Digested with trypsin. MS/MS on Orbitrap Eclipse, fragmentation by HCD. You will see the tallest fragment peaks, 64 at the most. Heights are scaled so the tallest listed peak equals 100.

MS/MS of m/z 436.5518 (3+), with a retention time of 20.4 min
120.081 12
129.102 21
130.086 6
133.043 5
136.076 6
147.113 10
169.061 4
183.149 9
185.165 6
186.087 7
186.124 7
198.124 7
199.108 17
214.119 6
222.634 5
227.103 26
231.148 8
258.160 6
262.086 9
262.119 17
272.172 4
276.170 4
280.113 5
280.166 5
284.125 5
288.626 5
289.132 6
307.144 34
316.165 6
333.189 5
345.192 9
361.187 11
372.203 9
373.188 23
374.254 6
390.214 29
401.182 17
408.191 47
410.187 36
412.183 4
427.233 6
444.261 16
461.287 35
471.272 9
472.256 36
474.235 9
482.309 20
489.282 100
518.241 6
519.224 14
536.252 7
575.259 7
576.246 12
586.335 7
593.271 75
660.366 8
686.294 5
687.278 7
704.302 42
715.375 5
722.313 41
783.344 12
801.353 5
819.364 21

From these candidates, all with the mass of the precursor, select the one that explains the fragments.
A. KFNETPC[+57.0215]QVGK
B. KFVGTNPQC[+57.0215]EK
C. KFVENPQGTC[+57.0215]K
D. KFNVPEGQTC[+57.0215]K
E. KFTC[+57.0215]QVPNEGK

Best fit: D

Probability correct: 99%
Fragment ions: 147.11 -> y1, 307.14 -> y2, 408.19 -> y3, 536.25 -> y4, 593.27 -> y5, 722.31 -> y6, 819.36 -> y7, 410.19 -> y7++, 276.17 -> b2, 390.21 -> b3, 489.28 -> b4, 586.34 -> b5, 715.38 -> b6, 129.10 -> y1-H2O, 130.09 -> y1-NH3, 289.13 -> y2-H2O, 518.24 -> y4-H2O, 519.22 -> y4-NH3, 575.26 -> y5-H2O, 576.25 -> y5-NH3, 288.63 -> y5-NH3++, 704.30 -> y6-H2O, 801.35 -> y7-H2O, 401.18 -> y7-H2O++, 258.16 -> b2-H2O, 372.20 -> b3-H2O, 373.19 -> b3-NH3, 471.27 -> b4-H2O, 472.26 -> b4-NH3, 461.29 -> a4, 186.09 -> GQ internal, 186.12 -> NV-CO internal, 199.11 -> PE-CO internal, 214.12 -> NV internal, 227.10 -> PE internal, 262.09 -> TC[+57.0215] internal, 262.12 -> FN internal, 284.13 -> PEG internal, 361.19 -> FNV internal, 412.18 -> PEGQ internal, 120.08 -> imm F, 133.04 -> imm C(cam)